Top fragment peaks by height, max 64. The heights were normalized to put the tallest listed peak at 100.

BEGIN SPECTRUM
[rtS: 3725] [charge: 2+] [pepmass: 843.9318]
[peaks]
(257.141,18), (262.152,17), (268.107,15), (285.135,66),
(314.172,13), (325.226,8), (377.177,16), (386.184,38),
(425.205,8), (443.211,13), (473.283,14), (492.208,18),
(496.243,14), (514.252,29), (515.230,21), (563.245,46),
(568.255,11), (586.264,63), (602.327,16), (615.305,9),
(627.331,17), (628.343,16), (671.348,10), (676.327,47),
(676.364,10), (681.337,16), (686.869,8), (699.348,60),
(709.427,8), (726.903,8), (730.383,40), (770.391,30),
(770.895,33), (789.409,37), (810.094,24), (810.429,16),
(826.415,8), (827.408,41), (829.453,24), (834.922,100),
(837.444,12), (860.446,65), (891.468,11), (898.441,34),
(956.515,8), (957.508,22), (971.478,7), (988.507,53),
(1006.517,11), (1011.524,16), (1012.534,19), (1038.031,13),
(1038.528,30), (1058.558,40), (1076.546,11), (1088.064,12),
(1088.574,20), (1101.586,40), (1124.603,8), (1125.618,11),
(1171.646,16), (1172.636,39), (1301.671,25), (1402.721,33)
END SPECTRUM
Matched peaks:
262.152 y2 +SR
377.177 y3 +D
492.208 y4 +D
563.245 y5 +A
676.327 y6 +L
789.409 y7 +L
860.446 y8 +A
988.507 y9 +Q
1101.586 y10 +L
1172.636 y11 +A
1301.671 y12 +E
1402.721 y13 +T
770.391 y14²⁺ +H
285.135 b2 +FH
386.184 b3 +T
515.230 b4 +E
586.264 b5 +A
699.348 b6 +L
827.408 b7 +Q
898.441 b8 +A
1011.524 b9 +L
1124.603 b10 +L
971.478 y9-NH3
568.255 b5-H2O
681.337 b6-H2O
257.141 a2
671.348 a6
834.922 precursor-H2O²⁺
770.895 y14²⁺ 13C
1012.534 b9 13C
Top candidate: FHTEALQALLADDSR
Confidence: near certain
Mods: none | Chemical formula: C73H115N21O25 | Theoretical neutral mass: 1685.8373 Da | Mass error: +7.0 ppm | Cleavages seen: 13 of 14 | Neutral mass: 1685.849 Da | Order taken from the database: S14-R15
Probably mixed in: EALEAITQVQEGLQR [z=2] - b3 314.172, y4 473.283, b5 514.252, y5 602.327, b6 627.331, y6 730.383, y7 829.453, y8 957.508, y9 1058.558, y10 1171.646

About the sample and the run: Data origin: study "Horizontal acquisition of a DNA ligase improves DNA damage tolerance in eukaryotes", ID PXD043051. Sample from Adineta vaga. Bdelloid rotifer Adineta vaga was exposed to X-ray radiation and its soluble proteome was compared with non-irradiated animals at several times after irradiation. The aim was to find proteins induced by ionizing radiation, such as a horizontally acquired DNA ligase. Experimental condition: material: whole animal soluble protein extract. Digestion of the proteins employed trypsin. Measured on timsTOF Pro.